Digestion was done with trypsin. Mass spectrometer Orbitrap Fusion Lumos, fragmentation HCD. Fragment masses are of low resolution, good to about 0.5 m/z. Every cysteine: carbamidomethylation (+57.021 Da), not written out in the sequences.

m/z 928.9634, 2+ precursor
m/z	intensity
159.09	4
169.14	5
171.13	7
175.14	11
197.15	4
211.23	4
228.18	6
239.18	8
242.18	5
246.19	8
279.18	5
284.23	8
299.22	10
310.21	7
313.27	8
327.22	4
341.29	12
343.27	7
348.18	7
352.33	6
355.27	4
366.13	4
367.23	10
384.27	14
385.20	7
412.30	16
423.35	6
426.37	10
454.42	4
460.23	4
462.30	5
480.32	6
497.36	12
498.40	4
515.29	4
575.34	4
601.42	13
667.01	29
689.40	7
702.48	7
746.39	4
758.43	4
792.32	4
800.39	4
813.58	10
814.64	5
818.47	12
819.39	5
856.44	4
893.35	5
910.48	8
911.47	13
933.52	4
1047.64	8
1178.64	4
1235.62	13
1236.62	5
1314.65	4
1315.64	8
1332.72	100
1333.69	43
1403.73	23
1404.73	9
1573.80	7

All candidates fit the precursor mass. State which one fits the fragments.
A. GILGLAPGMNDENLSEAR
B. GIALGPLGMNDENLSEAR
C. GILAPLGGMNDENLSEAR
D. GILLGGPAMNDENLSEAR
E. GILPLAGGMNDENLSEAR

Option A.

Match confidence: confident, 99%
Marked peaks: 171.13 -> b2; 175.14 -> y1; 228.18 -> y2-H2O; 246.19 -> y2; 284.23 -> b3; 313.27 -> a4; 341.29 -> b4; 426.37 -> a5; 454.42 -> b5; 462.30 -> y4; 497.36 -> a6; 515.29 -> y9-H2O++; 575.34 -> y5; 667.01 -> y12++; 689.40 -> y6; 702.48 -> y13++; 800.39 -> y7-H2O; 818.47 -> y7; 819.39 -> y7 13C; 933.52 -> y8; 1047.64 -> y9; 1178.64 -> y10; 1235.62 -> y11; 1236.62 -> y11 13C; 1314.65 -> y12-H2O; 1315.64 -> y12-NH3; 1332.72 -> y12; 1333.69 -> y12 13C; 1403.73 -> y13; 1404.73 -> y13 13C; 1573.80 -> y15